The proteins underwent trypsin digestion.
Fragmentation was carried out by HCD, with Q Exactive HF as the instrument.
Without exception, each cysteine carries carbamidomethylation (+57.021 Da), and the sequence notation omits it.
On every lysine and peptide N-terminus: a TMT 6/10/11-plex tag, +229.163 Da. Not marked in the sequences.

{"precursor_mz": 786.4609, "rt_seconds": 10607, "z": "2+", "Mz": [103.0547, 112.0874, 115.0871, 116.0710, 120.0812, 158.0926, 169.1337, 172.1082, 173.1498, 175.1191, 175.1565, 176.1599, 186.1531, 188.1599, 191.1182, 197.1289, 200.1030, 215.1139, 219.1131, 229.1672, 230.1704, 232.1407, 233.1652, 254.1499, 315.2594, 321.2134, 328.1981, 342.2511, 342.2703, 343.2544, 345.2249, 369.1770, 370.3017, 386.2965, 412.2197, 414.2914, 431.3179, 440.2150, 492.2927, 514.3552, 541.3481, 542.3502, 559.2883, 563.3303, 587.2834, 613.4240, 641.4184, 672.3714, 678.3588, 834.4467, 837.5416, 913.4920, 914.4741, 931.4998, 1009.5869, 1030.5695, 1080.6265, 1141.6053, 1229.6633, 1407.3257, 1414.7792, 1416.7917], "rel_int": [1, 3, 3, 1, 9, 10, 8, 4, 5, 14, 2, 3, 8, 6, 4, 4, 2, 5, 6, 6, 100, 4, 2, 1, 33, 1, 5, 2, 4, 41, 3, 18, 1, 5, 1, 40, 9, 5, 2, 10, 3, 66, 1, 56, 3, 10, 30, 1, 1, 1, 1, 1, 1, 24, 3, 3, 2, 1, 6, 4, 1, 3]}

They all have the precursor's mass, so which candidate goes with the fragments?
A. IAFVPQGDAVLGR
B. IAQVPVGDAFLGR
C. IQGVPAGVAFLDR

The answer is B, IAQVPVGDAFLGR. Per candidate, the matched b and y ions number 6 for A, 17 for B and 3 for C.

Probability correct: 0.99
Ions assigned: 175.1191: y1, 232.1407: y2, 345.2249: y3, 492.2927: y4, 563.3303: y5, 678.3588: y6, 834.4467: y8, 931.4998: y9, 1030.5695: y10, 1229.6633: y12, 343.2544: b1, 414.2914: b2, 542.3502: b3, 641.4184: b4, 837.5416: b6, 1009.5869: b8, 1080.6265: b9, 158.0926: y1-NH3, 215.1139: y2-NH3, 328.1981: y3-NH3, 913.4920: y9-H2O, 914.4741: y9-NH3, 1141.6053: y11-NH3, 315.2594: a1, 386.2965: a2, 514.3552: a3, 613.4240: a4, 169.1337: int VP-CO, 172.1082: int AQ-CO, 191.1182: int AF-CO, 197.1289: int VP, 200.1030: int AQ, 219.1131: int AF, 254.1499: int PVG, 369.1770: int PVGD, 440.2150: int PVGDA, 587.2834: int PVGDAF, 112.0874: imm. R-NH3, 120.0812: imm. F, 230.1704: whole tag